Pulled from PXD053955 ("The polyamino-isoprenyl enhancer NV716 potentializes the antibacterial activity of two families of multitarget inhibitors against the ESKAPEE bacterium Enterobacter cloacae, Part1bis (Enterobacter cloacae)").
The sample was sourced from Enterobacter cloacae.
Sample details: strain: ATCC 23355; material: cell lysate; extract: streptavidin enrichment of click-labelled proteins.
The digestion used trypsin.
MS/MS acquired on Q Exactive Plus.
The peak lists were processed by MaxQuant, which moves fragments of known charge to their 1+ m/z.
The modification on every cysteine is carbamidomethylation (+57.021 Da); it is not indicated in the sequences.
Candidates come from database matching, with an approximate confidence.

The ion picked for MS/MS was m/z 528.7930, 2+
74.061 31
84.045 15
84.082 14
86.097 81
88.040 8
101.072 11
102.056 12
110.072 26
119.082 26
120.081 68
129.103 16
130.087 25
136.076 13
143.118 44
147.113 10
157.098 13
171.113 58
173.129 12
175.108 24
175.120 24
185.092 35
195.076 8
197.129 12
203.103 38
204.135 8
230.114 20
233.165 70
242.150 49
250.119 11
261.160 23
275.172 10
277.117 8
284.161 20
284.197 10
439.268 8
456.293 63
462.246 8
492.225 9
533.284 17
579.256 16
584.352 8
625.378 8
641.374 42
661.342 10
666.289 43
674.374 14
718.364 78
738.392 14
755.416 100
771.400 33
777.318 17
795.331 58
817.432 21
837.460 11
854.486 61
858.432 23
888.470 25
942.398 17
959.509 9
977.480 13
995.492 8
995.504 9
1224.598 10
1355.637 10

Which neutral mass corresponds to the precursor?
Subtract 1.00728 from the m/z and multiply the result by 2: 1055.571 Da.

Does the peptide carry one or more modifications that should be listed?
No, nothing to report.

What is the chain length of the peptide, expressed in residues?
Residue count: 10.

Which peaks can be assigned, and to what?
- 755.416: y7
- 86.097: Imm-L/I
- 456.293: y4
- 854.486: y8
- 641.374: y6
- 203.103: b2
- 185.092: b2-H2O
- 74.061: a1
- 175.108: a2
- 175.120: y1
- 284.161: b3-H2O
- 84.045: Imm-Q-NH3
- 738.392: y7-NH3
- 837.460: y8-NH3
- 101.072: Imm-Q
- 439.268: y4-NH3
- 584.352: y5

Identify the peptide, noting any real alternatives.
TTVNGQPALR, probability 99%

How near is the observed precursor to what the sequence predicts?
Expected m/z 528.7935; deviation -0.9 ppm.

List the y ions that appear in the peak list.
y1, y4, y5, y6, y7 and y8.